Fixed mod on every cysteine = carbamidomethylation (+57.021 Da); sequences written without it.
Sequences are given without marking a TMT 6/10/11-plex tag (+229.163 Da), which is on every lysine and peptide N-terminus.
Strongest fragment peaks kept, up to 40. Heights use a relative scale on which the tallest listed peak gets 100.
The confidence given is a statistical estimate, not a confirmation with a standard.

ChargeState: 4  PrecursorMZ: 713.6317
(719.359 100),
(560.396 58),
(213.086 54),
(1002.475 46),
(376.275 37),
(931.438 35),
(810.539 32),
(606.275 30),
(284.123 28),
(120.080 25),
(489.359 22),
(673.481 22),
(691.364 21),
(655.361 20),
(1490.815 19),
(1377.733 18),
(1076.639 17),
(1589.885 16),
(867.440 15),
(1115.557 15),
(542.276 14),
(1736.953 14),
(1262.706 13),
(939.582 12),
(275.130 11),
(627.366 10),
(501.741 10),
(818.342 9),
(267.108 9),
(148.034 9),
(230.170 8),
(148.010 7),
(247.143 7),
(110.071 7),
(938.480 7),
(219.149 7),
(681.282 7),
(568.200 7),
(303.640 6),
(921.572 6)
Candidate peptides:
  DM[+15.9949]GGLPDALFVIDADHEHIAIK 99%
PTMs: oxidation on M2 | Formula: C122[13C]8H205N29[15N]2O38S | Precursor mass error: -0.5 ppm | Explained intensity: 91% | Order not shown by the fragments: D1-G4, P6-D7, A14-D15
Matched peaks:
  110.071 H immonium
  120.080 F immonium
  213.086 int. PD
  219.149 int. FV-CO
  230.170 cleaved tag
  247.143 int. FV
  267.108 int. HE
  284.123 int. PDA
  376.275 y1
  489.359 y2
  542.276 b4-CH4SO
  560.396 y3
  606.275 b4
  655.361 b5-CH4SO
  673.481 y4
  691.364 a5
  719.359 b5
  810.539 y5
  867.440 b7-CH4SO
  921.572 y6-H2O
  931.438 b7
  938.480 b8-CH4SO
  939.582 y6
  1002.475 b8
  1076.639 y7
  1115.557 b9
  1262.706 y9
  1377.733 y10
  1490.815 y11
  1589.885 y12
  1736.953 y13

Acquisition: Protein cleavage by trypsin. For these measurements the instrument was Orbitrap Fusion Lumos.